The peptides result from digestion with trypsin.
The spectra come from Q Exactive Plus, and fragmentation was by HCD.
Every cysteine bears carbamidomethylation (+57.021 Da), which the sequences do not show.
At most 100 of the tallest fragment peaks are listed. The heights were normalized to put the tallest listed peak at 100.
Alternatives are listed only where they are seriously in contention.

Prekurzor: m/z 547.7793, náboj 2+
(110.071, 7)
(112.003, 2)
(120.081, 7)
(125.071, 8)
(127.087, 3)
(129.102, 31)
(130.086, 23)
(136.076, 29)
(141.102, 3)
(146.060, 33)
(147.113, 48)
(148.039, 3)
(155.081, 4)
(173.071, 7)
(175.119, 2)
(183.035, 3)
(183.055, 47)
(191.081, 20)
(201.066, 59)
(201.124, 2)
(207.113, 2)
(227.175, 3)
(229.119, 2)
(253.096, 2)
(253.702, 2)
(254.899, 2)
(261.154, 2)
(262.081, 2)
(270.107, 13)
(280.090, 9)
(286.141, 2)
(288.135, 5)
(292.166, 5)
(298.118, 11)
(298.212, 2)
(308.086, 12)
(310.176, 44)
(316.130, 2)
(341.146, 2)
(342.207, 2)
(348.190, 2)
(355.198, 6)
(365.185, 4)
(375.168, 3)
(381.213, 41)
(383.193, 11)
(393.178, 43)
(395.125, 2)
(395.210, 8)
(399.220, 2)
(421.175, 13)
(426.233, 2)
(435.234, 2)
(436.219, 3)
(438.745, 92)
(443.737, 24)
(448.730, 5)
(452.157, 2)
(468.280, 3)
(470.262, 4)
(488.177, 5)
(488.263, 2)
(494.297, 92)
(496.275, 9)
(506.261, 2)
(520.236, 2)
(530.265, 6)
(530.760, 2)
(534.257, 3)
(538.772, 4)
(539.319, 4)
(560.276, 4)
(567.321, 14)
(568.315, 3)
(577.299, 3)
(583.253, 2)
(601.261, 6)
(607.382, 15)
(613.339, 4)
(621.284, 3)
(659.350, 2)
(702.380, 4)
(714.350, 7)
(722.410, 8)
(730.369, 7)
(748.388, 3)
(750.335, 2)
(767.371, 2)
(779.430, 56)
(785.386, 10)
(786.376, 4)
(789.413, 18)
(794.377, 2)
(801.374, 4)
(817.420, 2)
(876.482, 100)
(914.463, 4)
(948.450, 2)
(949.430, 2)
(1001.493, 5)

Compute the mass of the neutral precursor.
The value is 1093.544 Da, the product of (m/z − 1.00728) and 2.

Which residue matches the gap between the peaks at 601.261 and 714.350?
Gap 113.089: leucine or isoleucine (L/I), residue mass 113.084.

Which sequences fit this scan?
W[Dioxidation]PGDILAYK (0.90)

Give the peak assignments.
127.087	int PG-CO
129.102	y1-H2O
130.086	y1-NH3
136.076	imm. Y
147.113	y1
155.081	int PG
191.081	a1
201.124	int DI-CO
227.175	int IL
229.119	int DI
270.107	int PGD
286.141	int GDI
288.135	a2
292.166	y2-H2O
298.118	b2-H2O
298.212	int ILA
310.176	y2
316.130	b2
348.190	int LAY
381.213	y3
383.193	int PGDI
438.745	y8²⁺
488.177	b4
494.297	y4
496.275	int PGDIL
538.772	precursor-H2O²⁺
583.253	b5-H2O
601.261	b5
607.382	y5
714.350	b6
722.410	y6
767.371	b7-H2O
779.430	y7
785.386	b7
876.482	y8
948.450	b8

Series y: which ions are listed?
y1, y2, y3, y4, y5, y6, y7 and y8.

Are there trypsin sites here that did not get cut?
The peptide contains none.